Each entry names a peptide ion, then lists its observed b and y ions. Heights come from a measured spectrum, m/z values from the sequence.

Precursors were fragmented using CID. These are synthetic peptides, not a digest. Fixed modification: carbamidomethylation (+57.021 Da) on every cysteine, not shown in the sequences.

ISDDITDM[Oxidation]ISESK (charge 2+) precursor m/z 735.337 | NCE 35
234.145	6	y2
316.150	3	b3
363.187	5	y3
413.187	4	y7++
431.177	21	b4
450.219	25	y4
520.252	1	y9++
544.261	16	b5
563.304	10	y5
635.279	5	y11++
645.309	5	b6
678.795	10	y12++
710.339	12	y6
760.336	6	b7
825.366	27	y7
907.371	7	b8
926.414	100	y8
1020.455	17	b9
1039.498	16	y9
1107.487	6	b10
1154.525	11	y10
1236.530	13	b11
1269.552	19	y11
1323.562	3	b12
1356.583	8	y12

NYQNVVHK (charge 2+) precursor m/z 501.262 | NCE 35
147.113	5	y1
278.114	24	b2
284.172	21	y2
362.709	2	y6++
383.240	23	y3
406.172	21	b3
428.209	4	b7++
444.240	100	y7++
482.309	22	y4
520.215	7	b4
596.352	38	y5
619.283	17	b5
718.352	9	b6
724.410	95	y6
855.411	29	b7
887.473	3	y7

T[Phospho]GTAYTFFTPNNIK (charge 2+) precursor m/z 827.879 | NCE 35
260.197	2	y2
340.090	16	b3
374.240	2	y3
411.128	15	b4
417.229	1	y7++
488.283	3	y4
490.764	1	y8++
541.287	3	y9++
574.191	23	b5
585.336	100	y5
622.819	2	y10++
658.338	4	y11++
675.239	8	b6
686.383	81	y6
708.862	3	y12++
737.372	8	y13++
833.452	16	y7
969.375	7	b8
980.520	44	y8
1070.423	12	b9
1081.568	94	y9
1167.476	1	b10
1244.631	25	y10
1315.668	12	y11
1395.562	1	b12
1508.646	6	b13

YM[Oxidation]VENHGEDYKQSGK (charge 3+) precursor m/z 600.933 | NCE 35
291.166	1	y3
311.106	7	b2
355.695	11	y6++
410.174	2	b3
413.209	1	y7++
419.225	2	y4
488.695	1	b8++
506.241	3	y9++
539.217	2	b4
546.209	10	b9++
547.320	3	y5
574.770	5	y10++
631.792	5	y11++
696.313	10	y12++
710.383	5	y6
745.847	100	y13++
790.319	2	b6
819.365	13	y14++
825.410	2	y7
1011.474	2	y9
1091.410	3	b9

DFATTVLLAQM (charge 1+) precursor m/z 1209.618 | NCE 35
575.322	6	y5
635.304	5	b6
748.388	17	b7
861.472	52	b8
876.486	1	y8
932.509	100	b9
947.523	3	y9
1060.567	36	b10

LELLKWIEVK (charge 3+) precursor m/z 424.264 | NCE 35
243.134	20	b2
244.658	2	y4++
246.181	6	y2
337.697	3	y5++
356.218	3	b3
375.224	2	y3
401.745	3	y6++
458.287	8	y7++
469.302	2	b4
488.308	3	y4
513.305	2	b8++
514.829	100	y8++
579.350	24	y9++
674.387	3	y5
783.476	2	b6

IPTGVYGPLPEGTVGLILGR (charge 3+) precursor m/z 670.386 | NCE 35
232.140	13	y2
345.224	17	y3
458.309	30	y4
556.327	43	y11++
571.393	13	y5
628.414	100	y6
631.345	4	b6
661.396	30	y13++
727.482	9	y7
785.419	13	b8
898.503	35	b9
900.007	17	y18++

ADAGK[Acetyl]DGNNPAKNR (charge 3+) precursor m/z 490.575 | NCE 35
187.071	16	b2
258.108	10	b3
289.162	4	y2
293.177	5	y5++
315.130	3	b4
350.198	5	y6++
386.167	7	b8++
407.220	4	y7++
417.257	3	y3
435.731	42	y8++
493.244	18	y9++
578.297	66	y10++
585.347	16	y5
600.262	5	b6
606.808	70	y11++
642.326	100	y12++
699.390	15	y6

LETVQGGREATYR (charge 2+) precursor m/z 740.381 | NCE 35
243.134	5	b2
338.182	3	y2
344.182	6	b3
398.209	3	y6++
426.720	1	y7++
439.230	3	y3
443.250	2	b4
455.230	4	y8++
485.751	1	b9++
510.267	23	y4
519.260	3	y9++
568.794	5	y10++
571.309	1	b5
619.318	100	y11++
639.310	12	y5
653.325	2	b12++
683.839	10	y12++
685.352	1	b7
841.453	7	b8
909.454	3	y8
970.495	14	b9
1037.512	2	y9
1041.532	5	b10
1142.580	6	b11
1305.643	16	b12